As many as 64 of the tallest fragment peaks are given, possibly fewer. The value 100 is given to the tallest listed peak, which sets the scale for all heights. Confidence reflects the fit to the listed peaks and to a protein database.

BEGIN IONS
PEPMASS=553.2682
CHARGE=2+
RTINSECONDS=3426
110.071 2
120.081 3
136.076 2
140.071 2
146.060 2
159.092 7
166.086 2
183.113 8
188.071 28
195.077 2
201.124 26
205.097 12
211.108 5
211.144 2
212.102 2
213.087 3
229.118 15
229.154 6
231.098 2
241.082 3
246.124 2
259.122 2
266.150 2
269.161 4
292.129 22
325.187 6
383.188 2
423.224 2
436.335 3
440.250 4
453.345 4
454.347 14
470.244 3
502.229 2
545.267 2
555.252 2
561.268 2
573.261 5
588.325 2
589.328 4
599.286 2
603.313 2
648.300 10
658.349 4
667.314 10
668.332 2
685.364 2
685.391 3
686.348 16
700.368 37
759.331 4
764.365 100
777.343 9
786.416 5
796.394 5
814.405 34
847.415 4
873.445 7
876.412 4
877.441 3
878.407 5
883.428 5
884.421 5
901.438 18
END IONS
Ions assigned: Imm-W 159.092 | y1 205.097 | y2 292.129 | b4 502.229 | a5 545.267 | b5-H2O 555.252 | b5 573.261 | a6 658.349 | b6-H2O 668.332 | b6 686.348 | a7 786.416 | b7-H2O 796.394 | b7 814.405 | a8 873.445 | b8-H2O 883.428 | b8 901.438
Match: ESREALQSW (prob. 0.99)
Modifications: none
Calculated monoisotopic mass: 1104.5200 Da
Precursor mass error: +1.7 ppm
Intensity explained: 29%
Bond coverage: 5 of 8
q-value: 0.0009
Protein match: Rhotekin (RTKN, Q9BST9)
Residues: 399-407
Species: Homo sapiens

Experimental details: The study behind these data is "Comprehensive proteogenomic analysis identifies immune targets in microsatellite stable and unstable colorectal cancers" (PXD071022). Origin (species): Homo sapiens. The sample: material: primary tumor tissue (large intestine); clinical group: colorectal adenocarcinoma; extract: HLA class I peptides (W6/32 immunoprecipitation). Enzyme: none (no digestion step). Instrument = Orbitrap Ascend.